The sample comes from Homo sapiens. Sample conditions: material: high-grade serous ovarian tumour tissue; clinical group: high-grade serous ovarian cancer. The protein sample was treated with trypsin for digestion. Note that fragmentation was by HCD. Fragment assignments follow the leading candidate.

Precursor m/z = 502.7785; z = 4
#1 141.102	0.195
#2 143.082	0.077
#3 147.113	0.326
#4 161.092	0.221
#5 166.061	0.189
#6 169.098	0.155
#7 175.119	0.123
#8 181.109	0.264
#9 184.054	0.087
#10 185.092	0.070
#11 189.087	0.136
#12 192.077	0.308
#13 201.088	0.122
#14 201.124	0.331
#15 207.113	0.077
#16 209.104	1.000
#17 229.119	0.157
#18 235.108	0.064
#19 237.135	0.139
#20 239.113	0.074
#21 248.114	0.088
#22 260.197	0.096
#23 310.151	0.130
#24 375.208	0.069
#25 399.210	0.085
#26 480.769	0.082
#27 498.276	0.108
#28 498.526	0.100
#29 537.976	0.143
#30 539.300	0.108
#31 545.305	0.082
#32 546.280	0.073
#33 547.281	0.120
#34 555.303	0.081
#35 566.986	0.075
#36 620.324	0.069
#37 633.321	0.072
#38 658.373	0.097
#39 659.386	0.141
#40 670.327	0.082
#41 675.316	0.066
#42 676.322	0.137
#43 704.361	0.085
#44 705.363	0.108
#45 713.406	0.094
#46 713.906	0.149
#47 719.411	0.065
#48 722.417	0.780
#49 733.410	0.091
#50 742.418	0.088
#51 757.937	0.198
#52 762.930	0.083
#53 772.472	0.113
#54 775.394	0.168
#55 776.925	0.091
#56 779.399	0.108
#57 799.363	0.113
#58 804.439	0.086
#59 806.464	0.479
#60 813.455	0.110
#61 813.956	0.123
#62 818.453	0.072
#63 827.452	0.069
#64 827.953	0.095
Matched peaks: 147.113 y1 | 375.208 y3 | 722.417 y13^2 | 757.937 y14^2 | 806.464 y15^2 | 537.976 y15^3 | 566.986 y16^3 | 209.104 b2 | 310.151 b3 | 545.305 b16^3 | 713.406 y13-H2O^2 | 713.906 y13-NH3^2 | 181.109 a2 | 498.276 prec-H2O^4 | 498.526 prec-NH3^4 | 141.102 internal PA-CO | 161.092 internal TS-CO | 169.098 internal PA | 185.092 internal SP | 189.087 internal TS | 239.113 internal HT
Possible identities:
#1 AHTSPAPAPRPTPRPVPMK (confidence 0.90)
Error: +0.6 ppm
Intensity explained: 51%
Protein: Arf-GAP with Rho-GAP domain, ANK repeat and PH domain-containing protein 1 (ARAP1, Q96P48)
Organism: Homo sapiens
Order not fixed by the main ion series: A1-H2, P7-V16, P17-M18